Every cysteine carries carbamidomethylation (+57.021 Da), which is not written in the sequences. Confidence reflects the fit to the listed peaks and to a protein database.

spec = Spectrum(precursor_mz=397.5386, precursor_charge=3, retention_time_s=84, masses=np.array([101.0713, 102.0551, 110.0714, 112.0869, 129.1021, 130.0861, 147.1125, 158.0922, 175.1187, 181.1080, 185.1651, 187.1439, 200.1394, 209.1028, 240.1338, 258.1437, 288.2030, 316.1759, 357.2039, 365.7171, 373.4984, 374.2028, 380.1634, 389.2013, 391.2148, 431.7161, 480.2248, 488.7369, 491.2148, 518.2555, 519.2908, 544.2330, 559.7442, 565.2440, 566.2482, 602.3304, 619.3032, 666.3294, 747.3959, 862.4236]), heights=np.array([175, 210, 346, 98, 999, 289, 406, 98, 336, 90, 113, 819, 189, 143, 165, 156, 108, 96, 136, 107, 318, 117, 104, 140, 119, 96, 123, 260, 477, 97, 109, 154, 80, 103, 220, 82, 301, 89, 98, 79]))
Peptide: TLNDKTENQK
ID confidence: 99%
Lower-ranked matches: none
Molecular formula: C48H83N15O20; Precursor mass error: +0.1 ppm; Order not shown by the fragments: T1-L2, E7-Q9
Peak annotations: {"Q immonium": 101.0713, "E immonium": 102.0551, "y_1-H2O": 129.1021, "y_1-NH3": 130.0861, "y_1": 147.1125, "a_2": 187.1439, "y_2-NH3": 258.1437, "y_6²⁺": 374.2028, "y_7²⁺": 431.7161, "y_8-NH3²⁺": 480.2248, "y_8²⁺": 488.7369, "y_4": 518.2555, "y_5": 619.3032, "y_6": 747.3959, "y_7": 862.4236}

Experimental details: Species of origin: Homo sapiens. Sample details: material: right atrium biopsy; clinical group: mitral valve regurgitation; fraction: 2. Protease for the digest: trypsin. Data were collected with HCD fragmentation on Q Exactive.